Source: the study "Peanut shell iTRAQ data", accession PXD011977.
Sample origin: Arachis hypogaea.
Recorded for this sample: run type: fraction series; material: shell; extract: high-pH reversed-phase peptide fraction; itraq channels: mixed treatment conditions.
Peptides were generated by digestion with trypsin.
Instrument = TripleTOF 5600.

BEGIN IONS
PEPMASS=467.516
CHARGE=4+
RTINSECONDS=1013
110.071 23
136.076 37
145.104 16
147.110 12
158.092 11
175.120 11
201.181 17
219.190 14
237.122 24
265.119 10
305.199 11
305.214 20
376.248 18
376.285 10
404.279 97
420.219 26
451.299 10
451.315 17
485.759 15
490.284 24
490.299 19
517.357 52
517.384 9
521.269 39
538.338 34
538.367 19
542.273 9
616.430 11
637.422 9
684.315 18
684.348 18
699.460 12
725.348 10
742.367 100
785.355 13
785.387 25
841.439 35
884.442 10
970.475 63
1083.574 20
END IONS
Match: (+304.21)-ANHDVELFVSK(+304.21) - firm
Calculated monoisotopic mass: 1866.0461 Da | Intensity explained: 41% | Cleavages seen: 9 of 10 | Order not shown by the fragments: H3-D4
Fragment assignments: 451.32 y1, 538.34 y2, 637.42 y3, 376.25 b1, 490.30 b2, 742.37 b4, 841.44 b5, 970.48 b6, 485.76 b6^2+, 1083.57 b7, 542.27 b7^2+, 725.35 b4-17, 110.07 H immonium, 305.21 whole tag